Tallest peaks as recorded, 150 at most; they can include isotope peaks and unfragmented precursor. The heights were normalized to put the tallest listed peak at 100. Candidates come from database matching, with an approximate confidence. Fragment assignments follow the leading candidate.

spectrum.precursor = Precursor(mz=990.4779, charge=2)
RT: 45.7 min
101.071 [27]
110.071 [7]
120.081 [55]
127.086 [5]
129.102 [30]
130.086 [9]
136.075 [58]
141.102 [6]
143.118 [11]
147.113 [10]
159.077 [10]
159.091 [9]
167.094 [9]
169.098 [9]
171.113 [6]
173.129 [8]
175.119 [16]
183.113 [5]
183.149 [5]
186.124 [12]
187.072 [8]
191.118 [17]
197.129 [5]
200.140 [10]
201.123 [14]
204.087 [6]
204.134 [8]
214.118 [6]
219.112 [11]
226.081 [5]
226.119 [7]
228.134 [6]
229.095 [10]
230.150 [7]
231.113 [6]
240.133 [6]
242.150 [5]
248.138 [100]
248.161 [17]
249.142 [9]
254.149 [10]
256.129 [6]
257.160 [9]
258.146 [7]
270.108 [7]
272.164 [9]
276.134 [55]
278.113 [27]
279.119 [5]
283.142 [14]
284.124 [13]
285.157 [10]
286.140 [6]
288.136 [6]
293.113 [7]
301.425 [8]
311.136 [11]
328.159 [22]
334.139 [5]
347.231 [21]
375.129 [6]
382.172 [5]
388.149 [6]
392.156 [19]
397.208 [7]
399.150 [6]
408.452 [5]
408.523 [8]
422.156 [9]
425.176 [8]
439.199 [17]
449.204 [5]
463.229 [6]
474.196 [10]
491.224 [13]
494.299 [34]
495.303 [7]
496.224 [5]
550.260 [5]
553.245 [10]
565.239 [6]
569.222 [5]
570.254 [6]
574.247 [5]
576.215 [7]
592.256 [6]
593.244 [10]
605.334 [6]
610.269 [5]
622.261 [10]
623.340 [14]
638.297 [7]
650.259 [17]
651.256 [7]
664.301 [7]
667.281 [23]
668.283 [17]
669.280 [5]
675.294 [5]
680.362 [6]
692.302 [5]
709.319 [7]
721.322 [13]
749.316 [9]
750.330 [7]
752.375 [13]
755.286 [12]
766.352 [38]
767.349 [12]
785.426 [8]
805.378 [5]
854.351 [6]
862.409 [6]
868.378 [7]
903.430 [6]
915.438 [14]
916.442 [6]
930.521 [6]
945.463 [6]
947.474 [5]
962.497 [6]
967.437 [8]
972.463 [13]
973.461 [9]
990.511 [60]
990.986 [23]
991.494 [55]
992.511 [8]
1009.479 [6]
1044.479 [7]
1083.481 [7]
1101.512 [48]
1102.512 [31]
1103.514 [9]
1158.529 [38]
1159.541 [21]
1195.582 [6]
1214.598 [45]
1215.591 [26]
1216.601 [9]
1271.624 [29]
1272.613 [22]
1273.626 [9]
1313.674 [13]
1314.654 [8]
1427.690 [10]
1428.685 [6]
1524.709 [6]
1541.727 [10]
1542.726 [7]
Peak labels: 147.113: y1, 248.161: y2, 347.231: y3, 494.299: y4, 623.340: y5, 752.375: y6, 915.438: y7, 1044.479: y8, 1101.512: y9, 1214.598: y10, 1313.674: y11, 1427.690: y12, 1541.727: y13, 276.134: b2, 439.199: b3, 553.245: b4, 667.281: b5, 766.352: b6, 129.102: y1-H2O, 130.086: y1-NH3, 230.150: y2-H2O, 605.334: y5-H2O, 1083.481: y9-H2O, 1524.709: y13-NH3, 650.259: b5-NH3, 749.316: b6-NH3, 862.409: b7-NH3, 101.071: a1, 248.138: a2, 143.118: internal LG-CO, 159.077: internal GE-CO, 171.113: internal LG, 173.129: internal VT-CO, 183.113: internal VT-H2O, 186.124: internal NV-CO, 187.072: internal GE, 201.123: internal VT, 214.118: internal NV, 229.095: internal NN, 278.113: internal YN, 283.142: internal FY-CO, 293.113: internal EY, 311.136: internal FY, 328.159: internal NNV, 392.156: internal YNN, 422.156: internal EYE, 491.224: internal YNNV, 569.222: internal YEEF, 120.081: imm F, 136.075: imm Y, 249.142: a2 isotope, 279.119: internal YN isotope, 495.303: y4 isotope, 651.256: b5-NH3 isotope, 668.283: b5 isotope, 669.280: b5 2nd isotope, 767.349: b6 isotope, 916.442: y7 isotope, 1102.512: y9 isotope, 1103.514: y9 2nd isotope, 1215.591: y10 isotope, 1216.601: y10 2nd isotope, 1428.685: y12 isotope, 1542.726: y13 isotope
Sequences that fit:
1) [Carbamidomethyl]-AFYNNVLGEYEEFVTK 60%

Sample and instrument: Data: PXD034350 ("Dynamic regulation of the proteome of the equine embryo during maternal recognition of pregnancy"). The material is from Equus caballus. Sample details: material: embryo (conceptus). Digestion of the proteins employed trypsin. Acquired on Q Exactive HF with HCD.